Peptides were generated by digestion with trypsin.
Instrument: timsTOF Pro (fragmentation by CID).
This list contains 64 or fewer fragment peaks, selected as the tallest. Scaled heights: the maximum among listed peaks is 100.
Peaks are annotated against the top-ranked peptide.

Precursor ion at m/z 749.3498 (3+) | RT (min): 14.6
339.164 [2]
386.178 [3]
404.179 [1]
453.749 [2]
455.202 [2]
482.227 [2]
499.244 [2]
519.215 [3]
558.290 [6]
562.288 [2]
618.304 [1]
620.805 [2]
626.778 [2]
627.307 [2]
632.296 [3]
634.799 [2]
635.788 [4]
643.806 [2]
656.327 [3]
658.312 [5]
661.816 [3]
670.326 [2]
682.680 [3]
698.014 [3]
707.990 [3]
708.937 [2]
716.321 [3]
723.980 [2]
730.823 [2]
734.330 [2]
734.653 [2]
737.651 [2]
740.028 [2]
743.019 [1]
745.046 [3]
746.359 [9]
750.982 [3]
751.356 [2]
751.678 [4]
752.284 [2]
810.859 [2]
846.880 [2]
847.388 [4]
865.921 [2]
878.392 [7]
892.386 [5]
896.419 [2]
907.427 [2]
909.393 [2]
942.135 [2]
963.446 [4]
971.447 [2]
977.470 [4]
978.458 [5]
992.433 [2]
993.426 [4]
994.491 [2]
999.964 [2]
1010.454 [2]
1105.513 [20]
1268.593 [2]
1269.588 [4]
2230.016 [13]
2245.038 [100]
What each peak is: -
Candidate peptides: unassigned
Observed mass: 2245.028 Da